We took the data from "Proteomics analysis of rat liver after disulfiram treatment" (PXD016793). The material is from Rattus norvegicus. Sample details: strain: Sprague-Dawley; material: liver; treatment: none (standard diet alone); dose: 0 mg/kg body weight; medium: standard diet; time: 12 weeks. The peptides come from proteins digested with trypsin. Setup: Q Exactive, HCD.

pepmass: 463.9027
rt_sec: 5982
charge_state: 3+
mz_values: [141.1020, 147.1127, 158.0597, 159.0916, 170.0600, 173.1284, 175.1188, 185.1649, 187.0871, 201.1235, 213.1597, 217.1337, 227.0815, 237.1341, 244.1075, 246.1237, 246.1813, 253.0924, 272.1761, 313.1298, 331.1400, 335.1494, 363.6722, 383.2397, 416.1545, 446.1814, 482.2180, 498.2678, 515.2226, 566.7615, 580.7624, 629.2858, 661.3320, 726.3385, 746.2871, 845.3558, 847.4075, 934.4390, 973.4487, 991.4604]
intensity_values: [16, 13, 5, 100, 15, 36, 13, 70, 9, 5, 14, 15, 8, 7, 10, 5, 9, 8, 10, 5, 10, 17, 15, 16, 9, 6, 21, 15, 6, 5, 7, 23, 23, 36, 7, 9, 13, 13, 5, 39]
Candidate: VLWGSWYDHVK, probability 0.99
Modified residues: none
Residues the ladder does not order: V1-L2
Annotated peaks: y1+ (147.1127), y2+ (246.1813), y3+ (383.2397), y4+ (498.2678), y5+ (661.3320), y6+ (847.4075), y7+ (934.4390), y8+ (991.4604), b2+ (213.1597), y8-H2O+ (973.4487), y9-NH3++ (580.7624), a2+ (185.1649), int. HV (237.1341), int. WG (244.1075), int. DH (253.0924), int. WGS-H2O (313.1298), int. WGS (331.1400), int. YDH (416.1545), int. YDHV (515.2226), immonium W (159.0916)